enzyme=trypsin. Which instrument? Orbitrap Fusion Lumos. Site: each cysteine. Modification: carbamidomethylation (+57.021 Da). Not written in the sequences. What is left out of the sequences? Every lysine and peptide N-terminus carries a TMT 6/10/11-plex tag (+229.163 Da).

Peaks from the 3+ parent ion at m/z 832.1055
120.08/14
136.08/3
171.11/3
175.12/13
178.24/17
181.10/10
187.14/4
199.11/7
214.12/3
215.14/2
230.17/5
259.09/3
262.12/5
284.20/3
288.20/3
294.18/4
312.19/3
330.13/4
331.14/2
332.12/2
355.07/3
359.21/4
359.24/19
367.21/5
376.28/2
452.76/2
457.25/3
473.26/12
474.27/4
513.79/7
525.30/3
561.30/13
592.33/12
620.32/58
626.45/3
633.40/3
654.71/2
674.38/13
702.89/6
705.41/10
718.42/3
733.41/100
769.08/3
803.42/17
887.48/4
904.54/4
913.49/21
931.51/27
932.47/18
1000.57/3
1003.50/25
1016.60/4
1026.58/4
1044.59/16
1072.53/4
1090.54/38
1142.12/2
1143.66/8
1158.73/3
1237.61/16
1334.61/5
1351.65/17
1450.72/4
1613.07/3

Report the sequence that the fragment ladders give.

The precursor sits at m/z 832.1055 with charge 3+, so the neutral mass is 2493.295 Da.

y ladder from the C-terminus, baseline water + proton = 19.018:
y1 175.12: +156.10 = R
y2 288.20: +113.08 = L/I
y3 359.24: +71.04 = A
y4 474.27: +115.03 = D
y5 561.30: +87.03 = S
y6 674.38: +113.08 = L/I
y7 803.42: +129.04 = E
y8 932.47: +129.05 = E
y9 1003.50: +71.03 = A
y10 1090.54: +87.04 = S
y11 1237.61: +147.07 = F
y12 1351.65: +114.04 = N
y13 1450.72: +99.07 = V
Beyond the last y ion, up to the whole peptide (MH+): 1043.58 = an open gap

b-ion ladder, read starting at the N-terminus, from a single proton (1.007):
b1 359.21: +358.20 = E with the terminal +229.16
b2 473.26: +114.05 = N
b3 620.32: +147.06 = F
b4 733.41: +113.09 = L/I
b6 931.51: +198.10 = a gap consistent with P + T
b7 1044.59: +113.08 = L/I
b8 1143.66: +99.07 = V

Combined: ENFL<gap 198.10>LVNFSAEELSDALR. These steps give only the mass of each gap. Mass does not tell L from I, so L stands for either.

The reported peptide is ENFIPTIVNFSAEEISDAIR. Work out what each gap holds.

198.10 Da is PT, whose residues add up to 198.100.
Whole peptide: calculated 2493.295 Da, measured 2493.295.

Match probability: 99%
Labelled peaks:
- 120.08: immonium F
- 171.11: internal-PT-CO
- 175.12: y1
- 181.10: internal-PT-H2O
- 187.14: internal-TI-CO
- 199.11: internal-PT
- 214.12: internal-VN
- 215.14: internal-TI
- 230.17: cleaved tag
- 259.09: internal-EE
- 262.12: internal-NF
- 288.20: y2
- 294.18: internal-IPT-H2O
- 312.19: internal-IPT
- 330.13: internal-AEE
- 359.21: b1
- 359.24: y3
- 473.26: b2
- 474.27: y4
- 525.30: internal-PTIVN
- 561.30: y5
- 592.33: a3
- 620.32: b3
- 674.38: y6
- 705.41: a4
- 733.41: b4
- 803.42: y7
- 913.49: b6-H2O
- 931.51: b6
- 932.47: y8
- 1003.50: y9
- 1016.60: a7
- 1026.58: b7-H2O
- 1044.59: b7
- 1072.53: y10-H2O
- 1090.54: y10
- 1143.66: b8
- 1237.61: y11
- 1334.61: y12-NH3
- 1351.65: y12
- 1450.72: y13